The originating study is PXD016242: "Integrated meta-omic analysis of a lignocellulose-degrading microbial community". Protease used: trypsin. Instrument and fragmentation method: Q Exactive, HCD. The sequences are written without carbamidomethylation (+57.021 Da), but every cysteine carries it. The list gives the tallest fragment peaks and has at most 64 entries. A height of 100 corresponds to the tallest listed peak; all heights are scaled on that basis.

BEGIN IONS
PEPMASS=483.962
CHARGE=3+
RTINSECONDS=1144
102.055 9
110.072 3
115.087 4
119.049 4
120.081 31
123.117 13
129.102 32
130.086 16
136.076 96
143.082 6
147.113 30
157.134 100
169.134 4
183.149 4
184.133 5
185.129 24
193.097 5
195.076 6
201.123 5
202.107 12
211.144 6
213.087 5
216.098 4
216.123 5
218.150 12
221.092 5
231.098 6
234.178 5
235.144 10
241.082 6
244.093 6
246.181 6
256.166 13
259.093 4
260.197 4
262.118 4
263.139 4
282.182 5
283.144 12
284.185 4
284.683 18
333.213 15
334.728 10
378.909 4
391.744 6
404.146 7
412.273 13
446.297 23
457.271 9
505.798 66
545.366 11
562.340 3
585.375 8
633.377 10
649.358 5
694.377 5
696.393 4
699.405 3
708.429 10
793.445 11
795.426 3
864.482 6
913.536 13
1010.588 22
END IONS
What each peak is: 147.11 (y1) | 218.15 (y2) | 913.54 (y8) | 457.27 (y8^2) | 1010.59 (y9) | 505.80 (y9^2) | 562.34 (y10^2) | 633.38 (y12^2) | 185.13 (b2) | 256.17 (b3) | 129.10 (y1-H2O) | 130.09 (y1-NH3) | 201.12 (y2-NH3) | 157.13 (a2) | 282.18 (internal ALP) | 694.38 (internal PPKEEL) | 696.39 (internal PKEELV) | 102.06 (immonium E)
Best hit: AIAALPPKEELVAK
Assignment confidence: 99%
Not ruled out: n/a
Share of listed intensity explained: 46% | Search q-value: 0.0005 | Source protein: Large ribosomal subunit protein uL10 (rplJ, A3DIZ2) | Organism: Acetivibrio thermocellus | Observed mass: 1448.864 Da